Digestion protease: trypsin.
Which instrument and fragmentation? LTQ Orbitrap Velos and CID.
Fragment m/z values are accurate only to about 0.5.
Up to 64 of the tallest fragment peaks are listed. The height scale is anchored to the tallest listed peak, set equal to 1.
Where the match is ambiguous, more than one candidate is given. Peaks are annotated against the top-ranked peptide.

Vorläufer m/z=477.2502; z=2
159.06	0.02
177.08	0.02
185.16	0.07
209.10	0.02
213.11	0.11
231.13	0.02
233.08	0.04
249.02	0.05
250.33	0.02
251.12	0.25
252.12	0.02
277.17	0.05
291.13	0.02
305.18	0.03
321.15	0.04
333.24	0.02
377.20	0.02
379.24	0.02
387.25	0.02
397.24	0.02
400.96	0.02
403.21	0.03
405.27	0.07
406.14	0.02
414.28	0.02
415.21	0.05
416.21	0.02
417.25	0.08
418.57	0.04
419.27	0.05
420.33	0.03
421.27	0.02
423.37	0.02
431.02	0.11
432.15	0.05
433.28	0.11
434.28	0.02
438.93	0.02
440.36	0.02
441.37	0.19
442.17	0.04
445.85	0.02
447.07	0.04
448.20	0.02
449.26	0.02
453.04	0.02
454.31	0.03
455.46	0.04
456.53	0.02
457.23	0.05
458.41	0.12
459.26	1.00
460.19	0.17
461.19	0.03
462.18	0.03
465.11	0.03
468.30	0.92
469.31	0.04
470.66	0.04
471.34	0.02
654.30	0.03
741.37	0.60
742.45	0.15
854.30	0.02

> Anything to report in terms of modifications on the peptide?
Negative.

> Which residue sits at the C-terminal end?
Lysine [K].

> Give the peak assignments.
654.30  y6
741.37  y7
213.11  b2
387.25  b4
403.21  y4-NH3
185.16  a2
468.30  precursor-H2O^2+
742.45  y7 isotope

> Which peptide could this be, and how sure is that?
VLSSFGSEK
Probability correct: 95%
Also possible: none found

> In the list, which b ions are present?
b2 and b4.

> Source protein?
Small ribosomal subunit protein uS19 (rpsS, P94271), residues 19 to 27.

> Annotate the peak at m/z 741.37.
That peak, m/z 741.37, is y7: the last 7 residues (SSFGSEK), charge 1+.

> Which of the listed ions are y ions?
y6 and y7.